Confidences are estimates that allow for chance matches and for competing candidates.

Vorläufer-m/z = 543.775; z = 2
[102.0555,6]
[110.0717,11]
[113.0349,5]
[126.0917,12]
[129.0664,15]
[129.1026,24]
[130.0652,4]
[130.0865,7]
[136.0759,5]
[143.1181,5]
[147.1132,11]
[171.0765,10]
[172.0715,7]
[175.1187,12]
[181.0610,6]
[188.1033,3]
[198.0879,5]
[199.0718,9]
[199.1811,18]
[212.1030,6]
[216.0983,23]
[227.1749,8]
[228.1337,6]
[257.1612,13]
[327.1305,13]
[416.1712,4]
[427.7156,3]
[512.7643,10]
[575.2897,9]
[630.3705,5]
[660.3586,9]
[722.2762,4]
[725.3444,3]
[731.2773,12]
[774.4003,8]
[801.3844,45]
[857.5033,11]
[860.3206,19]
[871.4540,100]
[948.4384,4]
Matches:
1. TNPNDPSTLK, probability 90%
Calculated monoisotopic mass: 1085.5353 Da
Share of listed intensity explained: 44%
Bond coverage: 4 of 9
Organism: Trypanosoma brucei
Explained peaks:
  129.1026 y1-H2O
  130.0865 y1-NH3
  147.1132 y1
  188.1033 a2
  198.0879 b2-H2O
  199.0718 b2-NH3
  216.0983 b2
  327.1305 internal PND
  427.7156 y8-NH3^2
  660.3586 y6
  774.4003 y7
  871.4540 y8

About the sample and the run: The specimen is from Trypanosoma brucei. Experimental condition: material: cells; time: bloodstream form. enzyme=trypsin. Tandem mass spectra were obtained on Q Exactive. Peaks come from MaxQuant's processed lists, in which most multiply charged fragments are given as 1+.